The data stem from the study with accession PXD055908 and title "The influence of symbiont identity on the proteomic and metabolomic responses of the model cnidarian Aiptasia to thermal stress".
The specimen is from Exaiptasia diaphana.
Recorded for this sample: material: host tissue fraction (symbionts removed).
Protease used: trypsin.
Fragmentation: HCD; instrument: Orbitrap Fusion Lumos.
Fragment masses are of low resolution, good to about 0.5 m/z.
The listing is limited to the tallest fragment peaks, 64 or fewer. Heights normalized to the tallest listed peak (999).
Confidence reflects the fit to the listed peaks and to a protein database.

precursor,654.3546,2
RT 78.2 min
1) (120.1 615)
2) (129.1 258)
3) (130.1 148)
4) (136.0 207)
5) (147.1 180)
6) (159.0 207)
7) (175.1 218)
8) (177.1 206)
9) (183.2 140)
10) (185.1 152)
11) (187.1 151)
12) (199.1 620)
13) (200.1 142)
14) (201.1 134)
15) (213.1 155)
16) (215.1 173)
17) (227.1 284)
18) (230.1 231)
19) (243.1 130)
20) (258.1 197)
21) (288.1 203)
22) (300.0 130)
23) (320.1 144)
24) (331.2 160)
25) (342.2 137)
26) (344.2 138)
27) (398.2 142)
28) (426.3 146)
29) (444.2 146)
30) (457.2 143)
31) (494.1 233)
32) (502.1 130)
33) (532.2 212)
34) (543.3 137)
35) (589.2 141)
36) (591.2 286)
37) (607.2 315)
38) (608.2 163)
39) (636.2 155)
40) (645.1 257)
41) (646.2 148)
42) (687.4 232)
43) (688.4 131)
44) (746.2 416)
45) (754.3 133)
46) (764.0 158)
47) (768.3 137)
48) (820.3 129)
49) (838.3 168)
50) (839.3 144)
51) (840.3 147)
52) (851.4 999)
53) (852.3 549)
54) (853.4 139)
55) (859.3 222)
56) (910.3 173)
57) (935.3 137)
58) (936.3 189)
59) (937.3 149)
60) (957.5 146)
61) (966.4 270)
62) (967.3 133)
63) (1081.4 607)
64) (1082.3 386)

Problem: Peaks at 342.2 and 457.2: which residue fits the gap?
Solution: Delta = 115.0; match: aspartate (D) (residue mass 115.0).

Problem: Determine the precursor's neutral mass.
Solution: 1306.695 Da [(m/z − 1.00728) × 2].

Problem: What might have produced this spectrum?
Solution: LLDDPFYIGVR (confidence 0.99)

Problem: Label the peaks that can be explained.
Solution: 175.1 y1; 331.2 y3; 444.2 y4; 607.2 y5; 754.3 y6; 851.4 y7; 966.4 y8; 1081.4 y9; 227.1 b2; 342.2 b3; 457.2 b4; 199.1 a2; 426.3 y4-H2O or y7++; 120.1 immonium F; 136.0 immonium Y; 608.2 y5 iso1; 852.3 y7 iso1; 967.3 y8 iso1; 1082.3 y9 iso1